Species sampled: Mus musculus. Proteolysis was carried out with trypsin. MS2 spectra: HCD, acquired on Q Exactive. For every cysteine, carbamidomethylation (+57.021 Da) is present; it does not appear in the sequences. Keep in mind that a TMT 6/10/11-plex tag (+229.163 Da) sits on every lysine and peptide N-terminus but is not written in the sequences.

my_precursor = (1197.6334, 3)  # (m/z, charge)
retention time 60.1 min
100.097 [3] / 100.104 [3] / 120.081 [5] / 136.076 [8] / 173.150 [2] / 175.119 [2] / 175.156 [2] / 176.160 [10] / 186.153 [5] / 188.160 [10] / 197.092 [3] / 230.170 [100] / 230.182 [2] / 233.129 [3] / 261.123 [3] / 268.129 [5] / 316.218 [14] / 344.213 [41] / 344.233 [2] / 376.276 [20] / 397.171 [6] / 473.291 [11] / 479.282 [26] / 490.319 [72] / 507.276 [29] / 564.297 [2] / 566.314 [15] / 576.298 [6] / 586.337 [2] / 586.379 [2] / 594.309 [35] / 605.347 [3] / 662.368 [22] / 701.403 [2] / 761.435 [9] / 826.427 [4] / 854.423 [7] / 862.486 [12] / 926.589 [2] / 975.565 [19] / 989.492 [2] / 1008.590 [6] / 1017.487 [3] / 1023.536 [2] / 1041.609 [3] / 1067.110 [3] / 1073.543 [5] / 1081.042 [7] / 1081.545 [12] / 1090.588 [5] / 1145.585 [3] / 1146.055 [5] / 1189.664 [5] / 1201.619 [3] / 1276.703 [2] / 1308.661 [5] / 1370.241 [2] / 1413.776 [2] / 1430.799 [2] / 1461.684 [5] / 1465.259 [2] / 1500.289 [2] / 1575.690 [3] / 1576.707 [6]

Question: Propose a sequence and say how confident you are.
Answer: NYSPYYNTIDDLKDQIVDLTVGN[Deamidated]NK (0.99)

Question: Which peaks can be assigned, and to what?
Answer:
- imm(Y), 136.076
- whole tag, 230.170
- internal PY-CO, 233.129
- internal PY, 261.123
- a1, 316.218
- b1, 344.213
- y1, 376.276
- y2-NH3, 473.291
- a2, 479.282
- y2, 490.319
- b2, 507.276
- a3, 566.314
- b3-H2O, 576.298
- y9-H2O^2, 586.337
- internal DLK, 586.379
- b3, 594.309
- y3, 605.347
- y4, 662.368
- internal DDLK, 701.403
- y5, 761.435
- a5, 826.427
- b5, 854.423
- y6, 862.486
- y7, 975.565
- a6, 989.492
- y14^2, 1008.590
- b6, 1017.487
- b13^2, 1023.536
- b14^2, 1081.042
- b14^2 isotope, 1081.545
- y8, 1090.588
- y9, 1189.664
- b16^2, 1201.619
- b18^2, 1308.661
- y11-NH3, 1413.776
- y11, 1430.799
- b21^2, 1465.259

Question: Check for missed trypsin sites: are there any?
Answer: It contains 1, located after K13.